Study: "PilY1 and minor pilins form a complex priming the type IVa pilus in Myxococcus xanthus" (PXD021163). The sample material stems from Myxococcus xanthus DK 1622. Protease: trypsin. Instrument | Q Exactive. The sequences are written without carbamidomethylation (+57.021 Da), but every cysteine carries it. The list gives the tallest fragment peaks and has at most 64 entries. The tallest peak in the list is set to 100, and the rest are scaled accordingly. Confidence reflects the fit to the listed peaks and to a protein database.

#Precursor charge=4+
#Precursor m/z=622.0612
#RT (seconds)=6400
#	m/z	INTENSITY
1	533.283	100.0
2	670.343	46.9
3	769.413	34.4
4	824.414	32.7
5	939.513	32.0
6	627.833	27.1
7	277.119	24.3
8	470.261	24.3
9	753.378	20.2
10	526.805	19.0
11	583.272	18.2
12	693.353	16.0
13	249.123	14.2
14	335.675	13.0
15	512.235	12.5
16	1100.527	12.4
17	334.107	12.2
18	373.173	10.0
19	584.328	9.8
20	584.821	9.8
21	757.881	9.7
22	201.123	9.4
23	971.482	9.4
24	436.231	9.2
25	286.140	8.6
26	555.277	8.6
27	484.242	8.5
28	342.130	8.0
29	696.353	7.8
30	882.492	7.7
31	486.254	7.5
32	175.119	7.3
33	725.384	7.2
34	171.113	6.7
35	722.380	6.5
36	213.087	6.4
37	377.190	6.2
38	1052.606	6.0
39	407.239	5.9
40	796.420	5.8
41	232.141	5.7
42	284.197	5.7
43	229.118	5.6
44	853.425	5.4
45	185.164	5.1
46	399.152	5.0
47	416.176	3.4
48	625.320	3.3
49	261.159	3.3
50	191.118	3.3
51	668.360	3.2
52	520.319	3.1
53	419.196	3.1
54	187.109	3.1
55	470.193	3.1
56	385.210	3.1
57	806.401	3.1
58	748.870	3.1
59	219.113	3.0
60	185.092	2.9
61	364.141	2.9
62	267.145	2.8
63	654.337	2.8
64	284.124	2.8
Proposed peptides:
1. APDEGLLGAFEMSDIGLVHPGFGR - 98%
Modified residues: none
Formula: C111H169N29O34S
Precursor error: +2.0 ppm
Explained intensity: 89%
Bond coverage: 18 of 23
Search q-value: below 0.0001
Protein match: Uncharacterized protein (MXAN_4180, Q1D4R8)
Location: 363-386
Measured neutral mass: 2484.216 Da
Residues the ladder does not order: A1-D3, E4-G5, S13-D14, G21-F22
Matched peaks: y1+ = 175.119, y2+ = 232.141, y4+ = 436.231, y5+ = 533.283, y5++ = 267.145, y6+ = 670.343, y6++ = 335.675, y7+ = 769.413, y7++ = 385.210, y8+ = 882.492, y9+ = 939.513, y9++ = 470.261, y10+ = 1052.606, y10++ = 526.805, y12++ = 627.833, y13++ = 693.353, y14++ = 757.881, b3+ = 284.124, b5+ = 470.193, b6+ = 583.272, b7+ = 696.353, b8+ = 753.378, b9+ = 824.414, b10+ = 971.482, b11+ = 1100.527, y14-H2O++ = 748.870, b9-H2O+ = 806.401, a6+ = 555.277, a7+ = 668.360, a8+ = 725.384, a9+ = 796.420, int GL = 171.113, int PD-CO = 185.092, int AF-CO = 191.118, int DI-CO = 201.123, int PD = 213.087, int AF = 219.113, int DI = 229.118, int FE-CO = 249.123, int FE = 277.119, int GLL = 284.197, int DIG = 286.140, int MSD = 334.107, int PDE = 342.130, int SDIG = 373.173, int PDEG = 399.152, int GLVH = 407.239, int PDEGL = 512.235, int PDEGLL = 625.320